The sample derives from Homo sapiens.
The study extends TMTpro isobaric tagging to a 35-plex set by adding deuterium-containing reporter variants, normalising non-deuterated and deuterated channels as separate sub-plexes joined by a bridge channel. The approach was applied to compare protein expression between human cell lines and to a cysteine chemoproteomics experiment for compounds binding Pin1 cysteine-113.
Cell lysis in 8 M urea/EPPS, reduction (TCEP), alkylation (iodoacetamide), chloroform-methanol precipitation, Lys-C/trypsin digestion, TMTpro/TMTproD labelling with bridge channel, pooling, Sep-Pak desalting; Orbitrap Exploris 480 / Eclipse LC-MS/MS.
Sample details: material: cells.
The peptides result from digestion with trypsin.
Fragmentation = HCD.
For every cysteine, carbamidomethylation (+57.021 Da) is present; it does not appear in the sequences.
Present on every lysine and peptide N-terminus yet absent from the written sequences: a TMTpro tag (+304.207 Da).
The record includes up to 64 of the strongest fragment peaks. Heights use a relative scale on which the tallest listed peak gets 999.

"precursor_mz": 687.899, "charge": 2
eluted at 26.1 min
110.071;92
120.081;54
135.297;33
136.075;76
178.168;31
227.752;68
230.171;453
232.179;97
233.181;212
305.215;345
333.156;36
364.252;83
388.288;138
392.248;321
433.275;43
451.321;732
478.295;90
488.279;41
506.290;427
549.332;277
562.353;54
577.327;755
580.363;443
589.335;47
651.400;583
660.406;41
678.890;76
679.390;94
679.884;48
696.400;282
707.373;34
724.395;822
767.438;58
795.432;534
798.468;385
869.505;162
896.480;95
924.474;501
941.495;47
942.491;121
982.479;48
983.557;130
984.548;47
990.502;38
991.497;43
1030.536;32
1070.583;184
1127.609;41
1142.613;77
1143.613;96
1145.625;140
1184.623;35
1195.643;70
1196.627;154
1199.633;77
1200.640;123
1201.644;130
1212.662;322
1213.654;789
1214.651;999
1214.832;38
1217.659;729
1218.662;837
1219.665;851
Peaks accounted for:
451.321 → y1 +K
580.363 → y2 +E
651.400 → y3 +A
798.468 → y4 +F
869.505 → y5 +A
983.557 → y6 +N
392.248 → b1 +S
506.290 → b2 +N
577.327 → b3 +A
724.395 → b4 +F
795.432 → b5 +A
924.474 → b6 +E
562.353 → y2-H2O
488.279 → b2-H2O
707.373 → b4-NH3
364.252 → a1
478.295 → a2
549.332 → a3
696.400 → a4
767.438 → a5
896.480 → a6
678.890 → p-H2O++
679.390 → p-NH3++
333.156 → int NAF
120.081 → immonium F
305.215 → intact tag
Peptide call: SNAFAEK
Confidence in the match: firm
Elemental formula: C49[13C]14H101N11[15N]4O18
Matched intensity: 50%
Bond coverage: 6 of 6
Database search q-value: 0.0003
From protein: Lysocardiolipin acyltransferase 1 (LCLAT1, Q6UWP7)
Organism: Homo sapiens
Precursor neutral mass: 1373.783 Da